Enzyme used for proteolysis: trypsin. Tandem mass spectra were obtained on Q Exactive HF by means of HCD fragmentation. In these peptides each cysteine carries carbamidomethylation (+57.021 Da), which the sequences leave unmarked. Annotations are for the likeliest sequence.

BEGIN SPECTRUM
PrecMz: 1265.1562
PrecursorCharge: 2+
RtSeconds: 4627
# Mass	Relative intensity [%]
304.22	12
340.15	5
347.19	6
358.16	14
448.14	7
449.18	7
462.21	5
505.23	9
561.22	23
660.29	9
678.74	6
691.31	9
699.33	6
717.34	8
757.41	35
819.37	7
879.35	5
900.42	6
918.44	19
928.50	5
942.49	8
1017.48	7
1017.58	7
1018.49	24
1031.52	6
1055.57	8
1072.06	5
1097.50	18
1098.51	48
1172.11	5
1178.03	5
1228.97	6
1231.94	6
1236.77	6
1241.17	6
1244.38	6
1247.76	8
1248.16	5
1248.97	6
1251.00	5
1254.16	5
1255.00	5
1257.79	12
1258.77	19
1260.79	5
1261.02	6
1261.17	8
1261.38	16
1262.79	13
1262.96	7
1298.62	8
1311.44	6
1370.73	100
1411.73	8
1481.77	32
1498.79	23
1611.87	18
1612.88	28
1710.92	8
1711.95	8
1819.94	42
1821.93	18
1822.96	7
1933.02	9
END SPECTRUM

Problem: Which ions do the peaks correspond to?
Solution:
347.19 → y(3)+
757.41 → y(7)+
942.49 → y(9)+
1055.57 → y(10)+
1370.73 → y(13)+
1498.79 → y(14)+
1611.87 → y(15)+
358.16 → b(3)+
505.23 → b(4)+
691.31 → b(5)+
819.37 → b(6)+
918.44 → b(7)+
1031.52 → b(8)+
1481.77 → y(14)-NH3+
340.15 → b(3)-H2O+
900.42 → b(7)-H2O+
449.18 → int DFW
462.21 → int FWQ
1612.88 → y(15)+ M+1

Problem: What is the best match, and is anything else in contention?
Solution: EIDFWQVIQPAFLNAPELAEAK
P(correct): 99%